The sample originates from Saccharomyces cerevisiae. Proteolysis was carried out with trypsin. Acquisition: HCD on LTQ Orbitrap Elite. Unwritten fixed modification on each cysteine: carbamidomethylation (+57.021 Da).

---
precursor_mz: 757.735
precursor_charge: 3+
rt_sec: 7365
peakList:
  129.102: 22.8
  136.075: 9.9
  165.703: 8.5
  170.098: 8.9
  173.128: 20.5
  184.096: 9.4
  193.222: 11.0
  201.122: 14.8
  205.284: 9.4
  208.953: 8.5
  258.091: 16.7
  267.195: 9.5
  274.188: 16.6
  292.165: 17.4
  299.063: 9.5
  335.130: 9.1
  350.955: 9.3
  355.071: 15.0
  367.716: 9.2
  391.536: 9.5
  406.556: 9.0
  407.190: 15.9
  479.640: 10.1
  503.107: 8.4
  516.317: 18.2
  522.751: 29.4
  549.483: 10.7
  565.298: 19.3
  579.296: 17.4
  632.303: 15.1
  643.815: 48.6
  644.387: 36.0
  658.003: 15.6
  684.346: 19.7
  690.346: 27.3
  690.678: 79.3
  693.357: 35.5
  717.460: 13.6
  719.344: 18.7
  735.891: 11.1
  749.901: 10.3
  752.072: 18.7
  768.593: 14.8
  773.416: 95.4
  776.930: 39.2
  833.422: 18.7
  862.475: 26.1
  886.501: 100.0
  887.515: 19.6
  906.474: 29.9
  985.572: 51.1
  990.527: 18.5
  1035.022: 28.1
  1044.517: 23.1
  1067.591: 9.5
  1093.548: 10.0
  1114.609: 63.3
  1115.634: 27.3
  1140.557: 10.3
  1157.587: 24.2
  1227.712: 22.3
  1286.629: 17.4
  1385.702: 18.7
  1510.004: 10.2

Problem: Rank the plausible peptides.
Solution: YKDPQSPK(succ)IEVLEQELVR
P(correct): 0.99

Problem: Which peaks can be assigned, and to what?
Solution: 274.19 -> y2 | 516.32 -> y4 | 773.42 -> y6 | 886.50 -> y7 | 985.57 -> y8 | 1114.61 -> y9 | 1227.71 -> y10 | 776.93 -> y12++ | 990.53 -> y16++ | 292.17 -> b2 | 407.19 -> b3 | 632.30 -> b5 | 719.34 -> b6 | 1044.52 -> b8 | 522.75 -> b8++ | 1157.59 -> b9 | 579.30 -> b9++ | 1286.63 -> b10 | 643.82 -> b10++ | 1385.70 -> b11 | 693.36 -> b11++ | 749.90 -> b12++ | 1140.56 -> b9-NH3 | 684.35 -> b11-H2O++ | 752.07 -> precursor-NH3+++ | 136.08 -> Imm-Y

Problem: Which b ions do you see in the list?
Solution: b2, b3, b5, b6, b8, b9, b10, b11 and b12.